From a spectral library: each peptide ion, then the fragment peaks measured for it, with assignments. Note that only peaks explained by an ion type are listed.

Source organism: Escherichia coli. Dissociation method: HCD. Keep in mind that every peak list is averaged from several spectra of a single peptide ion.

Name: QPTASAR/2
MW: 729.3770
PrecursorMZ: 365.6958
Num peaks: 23
101.0711 66 a1
112.0868 117 imm. R-NH3
145.0967 151 int TA-CO
155.0809 52 int TA-H2O
158.0919 239 y1-NH3
173.0917 107 int TA
175.1183 674 y1
208.1073 479 b2-H2O
209.0914 394 b2-NH3
229.1291 99 y2-NH3
244.1338 51 y5-H2O²⁺
246.1553 143 y2
301.6657 54 y6²⁺
310.1390 104 b3-NH3
316.1605 102 y3-NH3
333.1868 616 y3
356.6891 821 parent-H2O²⁺
386.2139 42 y4-H2O
404.2237 475 y4
467.2250 52 b5-H2O
487.2610 306 y5-H2O
505.2714 999 y5
602.3224 88 y6
Reliability: 99%

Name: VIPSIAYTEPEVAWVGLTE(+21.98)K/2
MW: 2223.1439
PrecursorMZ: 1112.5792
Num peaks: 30
129.1025 208 y1-H2O
130.0865 171 y1-NH3
136.0758 173 imm. Y
147.1131 318 y1
157.0974 282 int VG
159.0918 363 imm. W
167.0818 440 int PS-H2O
173.1289 84 int SI-CO
185.0923 999 int PS
185.1651 802 a2
201.1239 107 int SI
203.1035 74 int TE-CO
213.1601 288 b2
231.0982 75 int TE
270.1815 171 int VGL
369.2134 528 int PSIA
532.2784 73 int PSIAY
569.2920 116 y5
668.3621 63 y6
925.4823 69 y8
1006.5136 80 y18²⁺
1024.5442 136 y9
1232.6406 68 y11-H2O
1250.6401 681 y11
1379.6848 185 y12
1480.7300 394 y13
1643.7926 368 y14
1714.8333 424 y15
1827.9316 63 y16
1914.9670 74 y17
Reliability: 99%

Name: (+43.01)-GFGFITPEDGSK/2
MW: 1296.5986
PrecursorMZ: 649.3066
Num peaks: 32
102.0557 51 imm. E
120.0813 919 imm. F
129.1027 162 y1-H2O
130.0867 39 y1-NH3
147.1132 73 y1
177.1027 114 int FG-CO
187.1445 80 int IT-CO
197.1289 46 int IT-H2O
199.1081 38 int TP
205.0978 116 int FG
215.1396 248 int IT
220.1084 34 a2
227.1029 52 int PE
233.1654 59 int FI-CO
248.1035 436 b2
261.1601 35 int FI
291.1669 164 y3
305.1252 999 b3
342.1303 64 int PED
352.1655 43 int FGF
406.1935 152 y4
424.1979 62 a4
452.1938 153 b4
535.2359 41 y5
614.2792 68 y6-H2O
632.2900 669 y6
715.3258 64 y7-H2O
733.3374 538 y7
828.4105 38 y8-H2O
846.4216 333 y8
993.4886 73 y9
1050.5121 109 y10
Reliability: 99%

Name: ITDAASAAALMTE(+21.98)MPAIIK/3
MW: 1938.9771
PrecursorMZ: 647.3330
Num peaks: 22
104.0529 350 imm. M
129.1024 602 y1-H2O
130.0865 625 y1-NH3
147.1131 999 y1
187.1443 882 y3²⁺
197.1291 203 b2-H2O
215.1396 386 b2
258.1088 207 int DAA
260.1974 560 y2
282.1818 298 int PAI
288.1198 295 int TDA
312.1555 141 b3-H2O
330.1666 114 b3
373.2822 124 y3
541.3712 327 y5
672.4135 118 y6
907.4525 137 y8-NH3
1055.5208 180 y9
1168.6039 165 y10
1239.6555 179 y11
1310.6895 176 y12
1468.7604 160 y14
Reliability: 99%